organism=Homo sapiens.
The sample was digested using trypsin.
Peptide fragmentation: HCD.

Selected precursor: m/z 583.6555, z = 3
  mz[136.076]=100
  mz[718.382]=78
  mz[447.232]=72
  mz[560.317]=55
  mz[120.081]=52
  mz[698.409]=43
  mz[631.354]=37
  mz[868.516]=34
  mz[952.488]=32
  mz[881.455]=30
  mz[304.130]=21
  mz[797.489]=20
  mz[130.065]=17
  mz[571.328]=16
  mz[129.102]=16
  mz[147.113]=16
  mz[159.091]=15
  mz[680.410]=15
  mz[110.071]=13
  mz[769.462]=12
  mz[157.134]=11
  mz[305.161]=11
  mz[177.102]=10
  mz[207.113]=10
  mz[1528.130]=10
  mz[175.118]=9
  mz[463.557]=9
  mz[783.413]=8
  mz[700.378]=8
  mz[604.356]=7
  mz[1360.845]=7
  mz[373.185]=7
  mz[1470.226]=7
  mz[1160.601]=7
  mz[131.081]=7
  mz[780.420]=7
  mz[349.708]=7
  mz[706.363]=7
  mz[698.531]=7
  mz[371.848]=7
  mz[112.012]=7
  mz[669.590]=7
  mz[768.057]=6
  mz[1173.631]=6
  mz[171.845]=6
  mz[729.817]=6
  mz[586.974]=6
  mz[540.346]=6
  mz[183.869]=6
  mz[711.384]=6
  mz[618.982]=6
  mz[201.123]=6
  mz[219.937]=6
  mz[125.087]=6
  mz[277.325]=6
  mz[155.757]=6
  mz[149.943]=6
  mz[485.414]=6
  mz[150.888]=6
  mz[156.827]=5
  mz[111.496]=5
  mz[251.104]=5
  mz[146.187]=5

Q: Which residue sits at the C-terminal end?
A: The residue is arginine (R).

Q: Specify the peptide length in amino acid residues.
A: It contains 16 residues.

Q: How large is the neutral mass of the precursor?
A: 1747.945 Da, from (m/z − 1.00728) × 3.

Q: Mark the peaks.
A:
y1 +R 175.12
y4 +GSQ 447.23
y5 +L 560.32
y6 +A 631.35
y7 +S 718.38
y8 +Y 881.46
y9 +A 952.49
b6 698.41
b6++ 349.71
b8 +VA 868.52
y3-NH3 373.19
y7-H2O 700.38
internal-YS 251.10
immonium Y 136.08

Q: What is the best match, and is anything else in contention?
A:
1) [+42.0106]-SKDIVLVAYSALGSQR (99%)

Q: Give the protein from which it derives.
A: Aldo-keto reductase family 1 member C3 (AKR1C3, P42330), residues 208 to 223 (shared; other genes: 1).